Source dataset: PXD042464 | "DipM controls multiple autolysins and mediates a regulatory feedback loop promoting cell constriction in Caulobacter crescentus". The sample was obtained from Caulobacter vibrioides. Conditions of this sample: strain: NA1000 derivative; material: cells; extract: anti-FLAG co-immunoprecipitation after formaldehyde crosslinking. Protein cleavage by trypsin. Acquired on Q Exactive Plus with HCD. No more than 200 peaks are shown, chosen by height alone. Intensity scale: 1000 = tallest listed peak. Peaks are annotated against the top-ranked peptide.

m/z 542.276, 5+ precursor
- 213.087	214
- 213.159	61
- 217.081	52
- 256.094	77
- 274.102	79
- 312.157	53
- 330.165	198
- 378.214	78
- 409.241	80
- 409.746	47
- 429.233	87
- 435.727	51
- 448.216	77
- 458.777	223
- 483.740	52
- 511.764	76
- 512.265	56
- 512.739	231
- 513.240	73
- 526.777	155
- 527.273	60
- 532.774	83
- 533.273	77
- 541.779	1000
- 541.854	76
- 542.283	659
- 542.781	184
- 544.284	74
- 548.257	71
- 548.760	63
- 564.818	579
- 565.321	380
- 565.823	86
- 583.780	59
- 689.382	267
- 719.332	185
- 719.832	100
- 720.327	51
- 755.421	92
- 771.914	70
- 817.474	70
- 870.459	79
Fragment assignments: y7 at 689.38, y8 at 817.47, y8^2+ at 409.24, y9^2+ at 458.78, y11^2+ at 564.82, b12^2+ at 583.78, internal-ASD-18 at 256.09, internal-ASD at 274.10, internal-PDV at 312.16, y8^2+ 13C at 409.75, y11^2+ 13C at 565.32, y11^2+ 13C2 at 565.82
Plausible peptides:
1. AAASDVKDAAHEIANDPDVKEAGTAIK (confidence 60%)
Observed mass: 2706.344 Da